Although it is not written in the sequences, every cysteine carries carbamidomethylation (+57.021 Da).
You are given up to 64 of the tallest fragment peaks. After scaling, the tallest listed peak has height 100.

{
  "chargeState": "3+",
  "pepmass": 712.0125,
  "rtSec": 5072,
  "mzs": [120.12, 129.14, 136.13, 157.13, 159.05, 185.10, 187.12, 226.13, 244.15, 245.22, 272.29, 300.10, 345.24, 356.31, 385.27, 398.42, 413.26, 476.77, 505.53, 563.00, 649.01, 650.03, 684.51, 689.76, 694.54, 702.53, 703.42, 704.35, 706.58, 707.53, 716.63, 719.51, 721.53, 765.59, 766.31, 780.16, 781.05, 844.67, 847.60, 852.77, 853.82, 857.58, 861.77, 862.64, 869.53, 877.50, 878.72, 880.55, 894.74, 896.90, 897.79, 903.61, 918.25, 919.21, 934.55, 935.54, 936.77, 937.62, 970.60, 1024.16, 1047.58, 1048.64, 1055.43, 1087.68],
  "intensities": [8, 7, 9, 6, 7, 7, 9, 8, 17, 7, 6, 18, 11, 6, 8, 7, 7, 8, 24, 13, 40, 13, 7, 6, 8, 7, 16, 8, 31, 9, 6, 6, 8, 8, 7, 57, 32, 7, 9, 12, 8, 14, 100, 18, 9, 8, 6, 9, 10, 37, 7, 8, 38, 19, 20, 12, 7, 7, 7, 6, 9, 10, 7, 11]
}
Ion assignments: 563.00 [y9 2+] | 649.01 [y11 2+] | 706.58 [y12 2+] | 780.16 [y13 2+] | 861.77 [y14 2+] | 918.25 [y15 2+] | 187.12 [b2] | 300.10 [b3] | 413.26 [b4] | 157.13 [y1-H2O] | 877.50 [b8-H2O] | 159.05 [a2] | 385.27 [a4] | 505.53 [y8 2+ or b9 2+] | 120.12 [imm F] | 136.13 [imm Y]
Ranked matches:
1) ADILYFDGDDAISYRFPR | 99%
Modified residues: none | Elemental formula: C98H140N24O30 | Explained intensity: 44% | Bonds covered: 7 of 17 | Neutral mass: 2133.016 Da | Residues the ladder does not order: A1-D2, G8-D9, D10-R18

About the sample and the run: The peptides result from digestion with trypsin. For these measurements the instrument was Orbitrap Eclipse. Expect fragment mass errors of up to 0.5 m/z.